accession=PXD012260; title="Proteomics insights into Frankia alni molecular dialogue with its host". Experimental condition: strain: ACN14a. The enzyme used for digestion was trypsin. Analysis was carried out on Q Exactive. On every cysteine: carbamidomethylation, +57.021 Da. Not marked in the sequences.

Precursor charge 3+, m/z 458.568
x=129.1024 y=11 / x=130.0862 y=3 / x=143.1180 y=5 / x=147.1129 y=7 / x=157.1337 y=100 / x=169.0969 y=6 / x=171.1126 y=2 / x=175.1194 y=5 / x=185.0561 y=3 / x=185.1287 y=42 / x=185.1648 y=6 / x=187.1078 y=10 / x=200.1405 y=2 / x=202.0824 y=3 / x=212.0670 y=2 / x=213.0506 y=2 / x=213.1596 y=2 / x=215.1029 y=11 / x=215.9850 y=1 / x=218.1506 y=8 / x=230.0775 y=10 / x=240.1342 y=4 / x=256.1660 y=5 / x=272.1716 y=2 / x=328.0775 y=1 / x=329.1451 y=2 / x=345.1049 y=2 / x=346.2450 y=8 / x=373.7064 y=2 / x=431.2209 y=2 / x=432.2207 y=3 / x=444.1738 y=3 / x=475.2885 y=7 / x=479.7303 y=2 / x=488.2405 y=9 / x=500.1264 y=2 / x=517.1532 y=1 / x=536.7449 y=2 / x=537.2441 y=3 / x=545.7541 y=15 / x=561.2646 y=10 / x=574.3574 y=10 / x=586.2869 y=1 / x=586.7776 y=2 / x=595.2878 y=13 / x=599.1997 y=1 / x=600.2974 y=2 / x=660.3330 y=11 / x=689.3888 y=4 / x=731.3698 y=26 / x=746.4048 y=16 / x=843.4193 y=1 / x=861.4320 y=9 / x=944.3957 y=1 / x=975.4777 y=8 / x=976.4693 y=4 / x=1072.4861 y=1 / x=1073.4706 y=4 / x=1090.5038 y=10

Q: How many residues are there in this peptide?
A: Residue count: 13.

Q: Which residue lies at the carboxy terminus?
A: Lysine, i.e. K.

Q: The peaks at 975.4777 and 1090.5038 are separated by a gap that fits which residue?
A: The two peaks differ by 115.0261; this matches aspartate (D), residue mass 115.0269.

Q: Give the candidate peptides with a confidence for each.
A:
1) ALVDNDGDVEKAK [0.99]

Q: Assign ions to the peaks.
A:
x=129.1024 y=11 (y(1)-H2O) / x=130.0862 y=3 (y(1)-NH3) / x=143.1180 y=5 (n/a) / x=147.1129 y=7 (y(1)) / x=157.1337 y=100 (a(2)) / x=169.0969 y=6 (n/a) / x=171.1126 y=2 (n/a) / x=175.1194 y=5 (n/a) / x=185.0561 y=3 (n/a) / x=185.1287 y=42 (b(2)) / x=185.1648 y=6 (internal-LV-CO) / x=187.1078 y=10 (internal-VD-CO) / x=200.1405 y=2 (y(2)-H2O) / x=202.0824 y=3 (internal-DN-CO) / x=212.0670 y=2 (n/a) / x=213.0506 y=2 (n/a) / x=213.1596 y=2 (internal-LV) / x=215.1029 y=11 (internal-VD) / x=215.9850 y=1 (n/a) / x=218.1506 y=8 (y(2)) / x=230.0775 y=10 (internal-DN) / x=240.1342 y=4 (n/a) / x=256.1660 y=5 (n/a) / x=272.1716 y=2 (n/a) / x=328.0775 y=1 (n/a) / x=329.1451 y=2 (internal-VDN) / x=345.1049 y=2 (internal-DND) / x=346.2450 y=8 (y(3)) / x=373.7064 y=2 (y(7)++) / x=431.2209 y=2 (y(8)++) / x=432.2207 y=3 (n/a) / x=444.1738 y=3 (internal-VDND) / x=475.2885 y=7 (y(4)) / x=479.7303 y=2 (y(9)-NH3++) / x=488.2405 y=9 (y(9)++) / x=500.1264 y=2 (n/a) / x=517.1532 y=1 (n/a) / x=536.7449 y=2 (y(10)-H2O++) / x=537.2441 y=3 (y(10)-NH3++) / x=545.7541 y=15 (y(10)++) / x=561.2646 y=10 (n/a) / x=574.3574 y=10 (y(5)) / x=586.2869 y=1 (y(11)-H2O++) / x=586.7776 y=2 (y(11)-NH3++) / x=595.2878 y=13 (y(11)++) / x=599.1997 y=1 (n/a) / x=600.2974 y=2 (n/a) / x=660.3330 y=11 (n/a) / x=689.3888 y=4 (y(6)) / x=731.3698 y=26 (n/a) / x=746.4048 y=16 (y(7)) / x=843.4193 y=1 (y(8)-H2O) / x=861.4320 y=9 (y(8)) / x=944.3957 y=1 (n/a) / x=975.4777 y=8 (y(9)) / x=976.4693 y=4 (n/a) / x=1072.4861 y=1 (y(10)-H2O) / x=1073.4706 y=4 (y(10)-NH3) / x=1090.5038 y=10 (y(10))

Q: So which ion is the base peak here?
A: Ion: a(2). m/z: 157.1337. Corresponds to the first 2 residues (AL), charge 1+, minus CO.

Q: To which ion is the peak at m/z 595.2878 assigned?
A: The m/z 595.2878 peak is y(11)++, meaning the last 11 residues (VDNDGDVEKAK), charge 2+.